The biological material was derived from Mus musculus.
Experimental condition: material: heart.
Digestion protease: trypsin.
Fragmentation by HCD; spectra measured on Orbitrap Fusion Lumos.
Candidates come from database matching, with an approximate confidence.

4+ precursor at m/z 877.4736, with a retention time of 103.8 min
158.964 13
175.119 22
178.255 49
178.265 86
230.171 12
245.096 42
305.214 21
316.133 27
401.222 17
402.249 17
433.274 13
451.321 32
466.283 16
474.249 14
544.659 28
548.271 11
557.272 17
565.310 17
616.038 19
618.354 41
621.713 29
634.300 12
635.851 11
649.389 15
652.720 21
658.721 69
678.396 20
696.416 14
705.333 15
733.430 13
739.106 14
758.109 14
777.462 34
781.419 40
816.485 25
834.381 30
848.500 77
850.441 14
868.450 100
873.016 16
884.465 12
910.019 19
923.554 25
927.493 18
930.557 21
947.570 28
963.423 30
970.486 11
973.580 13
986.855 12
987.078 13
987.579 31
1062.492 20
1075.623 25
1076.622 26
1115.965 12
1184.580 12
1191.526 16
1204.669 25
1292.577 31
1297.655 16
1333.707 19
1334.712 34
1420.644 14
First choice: (tmtpro)-K(tmtpro)K(tmtpro)MESDLTQLQTEVEEAVQECR
Est. probability: 99%
Modified residues: a TMTpro tag on the N-terminus, a TMTpro tag on K1 and a TMTpro tag on K2 | Elemental formula: C130[13C]21H255N33[15N]6O50S2 | Monoisotopic mass: 3505.8578 Da | Backbone bonds with an ion: 13 of 21 | Stretches of unproven order: K1-D6, V18-C21
Annotation:
ion	m/z
b9³⁺	658.721
y11	1292.577
b9²⁺	987.579
y8	963.423
y7	834.381
b6³⁺	544.659
b8²⁺	923.554
b6²⁺	816.485
y1	175.119
intact tag	305.214
y9	1062.492
b8³⁺	616.038
b7²⁺	873.016
y10	1191.526
y6	705.333
b11³⁺	739.106
b10³⁺	696.416
y12	1420.644
y5	634.300